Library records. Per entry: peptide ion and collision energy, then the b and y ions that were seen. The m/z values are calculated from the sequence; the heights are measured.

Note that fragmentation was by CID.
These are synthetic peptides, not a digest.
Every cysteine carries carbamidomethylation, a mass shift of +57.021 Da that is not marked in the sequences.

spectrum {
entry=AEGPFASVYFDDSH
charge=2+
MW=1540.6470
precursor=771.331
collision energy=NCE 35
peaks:
243.109  400 [y2] / 358.136  500 [y3] / 473.163  1300 [y4] / 485.201  300 [y8++] / 502.230  700 [b5] / 573.267  2300 [b6] / 594.254  100 [y10++] / 620.231  3201 [y5] / 642.780  3401 [y11++] / 660.299  600 [b7]
671.291  8901 [y12++] / 735.812  300 [y13++] / 759.367  900 [b8] / 783.294  6699 [y6] / 882.363  3201 [y7] / 922.430  1100 [b9] / 969.395  10000 [y8] / 1040.432  2900 [y9] / 1069.499  600 [b10] / 1184.526  500 [b11]
1187.500  700 [y10] / 1284.553  400 [y11] / 1299.553  600 [b12] / 1341.575  1000 [y12] / 1386.585  300 [b13]
}

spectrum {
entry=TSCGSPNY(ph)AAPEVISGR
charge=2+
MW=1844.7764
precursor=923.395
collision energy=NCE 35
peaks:
319.172  900 [y3] / 432.257  1400 [y4] / 493.171  200 [b5] / 531.325  700 [y5] / 660.367  200 [y6] / 677.314  2500 [y12++] / 704.267  100 [b7] / 720.830  700 [y13++] / 749.340  300 [y14++] / 757.420  10000 [y7]
828.457  2800 [y8] / 829.356  2700 [y15++] / 872.872  300 [y16++] / 899.495  1801 [y9] / 947.296  300 [b8] / 1018.334  700 [b9] / 1089.371  3201 [b10] / 1142.524  600 [y10] / 1186.423  100 [b11] / 1256.567  300 [y11]
1315.466  400 [b12] / 1353.620  4500 [y12] / 1414.534  1000 [b13] / 1440.652  500 [y13] / 1497.673  600 [y14] / 1527.619  1200 [b14] / 1614.651  100 [b15]
}

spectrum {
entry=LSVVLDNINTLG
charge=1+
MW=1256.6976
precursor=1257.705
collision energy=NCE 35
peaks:
627.371  225 [b6] / 631.341  225 [y6] / 741.414  674 [b7] / 746.368  225 [y7] / 854.498  2472 [b8] / 859.452  450 [y8] / 958.520  450 [y9] / 968.541  1349 [b9] / 1057.589  225 [y10] / 1069.589  4382 [b10]
1182.673  10000 [b11]
}

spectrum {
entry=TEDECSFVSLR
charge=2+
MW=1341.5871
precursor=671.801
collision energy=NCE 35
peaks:
231.098  1851 [b2] / 288.203  1111 [y2] / 311.190  370 [y5++] / 346.124  1482 [b3] / 354.706  926 [y6++] / 375.235  10000 [y3] / 474.303  5000 [y4] / 475.167  2222 [b4] / 499.242  555 [y8++] / 556.756  1667 [y9++]
621.372  5741 [y5] / 635.198  2963 [b5] / 708.404  5741 [y6] / 722.230  1111 [b6] / 868.435  5556 [y7] / 869.298  2407 [b7] / 968.367  3888 [b8] / 997.477  2037 [y8] / 1055.399  741 [b9] / 1112.504  8888 [y9]
1168.483  370 [b10]
}

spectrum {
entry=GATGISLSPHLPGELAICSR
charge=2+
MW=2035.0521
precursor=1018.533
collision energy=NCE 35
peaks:
422.182  400 [y3] / 487.251  200 [b6] / 535.266  300 [y4] / 600.335  100 [b7] / 606.303  500 [y5] / 626.827  200 [y11++] / 659.344  300 [b14++] / 675.353  700 [y12++] / 687.367  300 [b8] / 719.387  1200 [y6]
775.411  300 [y14++] / 784.420  200 [b9] / 818.927  500 [y15++] / 848.429  200 [y7] / 875.469  300 [y16++] / 887.961  200 [b18++] / 903.980  700 [y17++] / 905.451  500 [y8] / 921.479  1200 [b10] / 954.504  1000 [y18++]
990.023  300 [y19++] / 1002.504  10000 [y9] / 1034.563  4500 [b11] / 1115.588  1801 [y10] / 1131.616  100 [b12] / 1252.647  800 [y11] / 1317.680  400 [b14] / 1349.699  7202 [y12] / 1430.764  300 [b15] / 1436.731  2600 [y13]
1501.801  300 [b16] / 1549.816  300 [y14] / 1614.885  400 [b17] / 1636.848  600 [y15]
}

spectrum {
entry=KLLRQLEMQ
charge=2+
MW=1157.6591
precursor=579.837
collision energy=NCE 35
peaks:
242.186  811 [b2] / 355.270  811 [b3] / 376.761  270 [b6++] / 402.705  270 [y6++] / 407.159  811 [y3] / 441.282  811 [b7++] / 459.247  540 [y7++] / 506.802  10000 [b8++] / 511.371  540 [b4] / 515.789  4055 [y8++]
520.244  1081 [y4] / 639.430  540 [b5] / 648.302  270 [y5] / 752.514  270 [b6] / 804.403  1081 [y6] / 881.557  540 [b7] / 917.487  1081 [y7] / 1012.597  8647 [b8] / 1030.571  1081 [y8]
}